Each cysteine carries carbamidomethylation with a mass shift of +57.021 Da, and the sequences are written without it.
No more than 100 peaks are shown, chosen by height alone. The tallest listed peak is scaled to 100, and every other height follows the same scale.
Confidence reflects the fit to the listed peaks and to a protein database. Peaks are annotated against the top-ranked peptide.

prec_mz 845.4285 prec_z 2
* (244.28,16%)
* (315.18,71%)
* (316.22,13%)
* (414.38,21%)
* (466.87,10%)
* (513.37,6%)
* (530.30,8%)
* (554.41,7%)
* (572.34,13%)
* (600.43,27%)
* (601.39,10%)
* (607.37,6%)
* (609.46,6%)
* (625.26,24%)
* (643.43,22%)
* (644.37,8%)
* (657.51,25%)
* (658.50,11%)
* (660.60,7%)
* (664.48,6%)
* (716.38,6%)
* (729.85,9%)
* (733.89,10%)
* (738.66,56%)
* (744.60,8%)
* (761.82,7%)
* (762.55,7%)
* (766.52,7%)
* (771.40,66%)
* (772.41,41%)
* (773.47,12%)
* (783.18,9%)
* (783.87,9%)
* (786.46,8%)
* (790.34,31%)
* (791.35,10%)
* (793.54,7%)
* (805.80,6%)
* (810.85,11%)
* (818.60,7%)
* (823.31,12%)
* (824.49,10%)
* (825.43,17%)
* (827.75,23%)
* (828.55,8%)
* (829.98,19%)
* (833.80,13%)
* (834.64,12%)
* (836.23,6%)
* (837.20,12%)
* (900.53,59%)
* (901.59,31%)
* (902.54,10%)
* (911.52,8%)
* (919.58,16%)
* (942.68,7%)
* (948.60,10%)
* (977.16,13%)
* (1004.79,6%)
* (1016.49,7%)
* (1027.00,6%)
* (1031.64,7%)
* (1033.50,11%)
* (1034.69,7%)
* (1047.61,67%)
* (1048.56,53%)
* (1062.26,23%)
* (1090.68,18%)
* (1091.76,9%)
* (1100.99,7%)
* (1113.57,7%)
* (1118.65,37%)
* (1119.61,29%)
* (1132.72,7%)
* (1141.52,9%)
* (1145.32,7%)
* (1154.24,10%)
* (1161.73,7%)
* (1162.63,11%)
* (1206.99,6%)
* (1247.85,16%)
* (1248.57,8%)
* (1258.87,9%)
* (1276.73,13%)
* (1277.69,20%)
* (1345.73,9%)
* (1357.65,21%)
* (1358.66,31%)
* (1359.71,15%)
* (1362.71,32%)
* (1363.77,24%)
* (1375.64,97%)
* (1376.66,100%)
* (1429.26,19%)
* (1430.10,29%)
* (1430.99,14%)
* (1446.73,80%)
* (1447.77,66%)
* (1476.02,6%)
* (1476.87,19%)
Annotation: {"244.28": "y2", "315.18": "y3", "414.38": "y4", "554.41": "b5-H2O", "572.34": "b5", "600.43": "y5", "601.39": "y5 M+1", "643.43": "b6", "644.37": "b6 M+1", "657.51": "y6", "658.50": "y6 M+1", "738.66": "y13²⁺", "762.55": "a7", "771.40": "y7", "772.41": "y7 M+1", "790.34": "b7", "791.35": "b7 M+1", "900.53": "y8", "901.59": "y8 M+1", "919.58": "b8", "1016.49": "b9-NH3", "1033.50": "b9", "1034.69": "b9 M+1", "1047.61": "y9", "1048.56": "y9 M+1", "1090.68": "b10", "1091.76": "b10 M+1", "1118.65": "y10", "1119.61": "y10 M+1", "1276.73": "b11", "1357.65": "b12-H2O", "1358.66": "b12-NH3", "1359.71": "b12-NH3 M+1", "1362.71": "y12", "1363.77": "y12 M+1", "1375.64": "b12", "1376.66": "b12 M+1", "1446.73": "b13", "1447.77": "b13 M+1"}
Rank 1: TIIDEAFENGWVAPK, probability 99%
Modifications: none | Formula: C78H116N18O24 | Calculated mass: 1688.8410 Da | Precursor mass error: +0.9 ppm | Intensity explained: 66% | Cleavages seen: 11 of 14 | Taxon: Staphylococcus aureus | Observed mass: 1688.842 Da | Order not fixed by the main ion series: T1-I2, D4-E5, P14-K15

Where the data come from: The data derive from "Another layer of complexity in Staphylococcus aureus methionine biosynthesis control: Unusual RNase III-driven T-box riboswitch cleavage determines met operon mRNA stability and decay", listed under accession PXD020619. Source species: Staphylococcus aureus subsp. aureus str. Newman. Sample details: strain: Newman; material: cells; medium: chemically defined medium without methionine; treatment: methionine addition after methionine deprivation; dose: 10 mM methionine; time: 60 min after methionine addition; method: Orbitrap Elite, label-free. The digestion used trypsin. The peptide ions were fragmented by CID. Expect fragment mass errors of up to 0.5 m/z.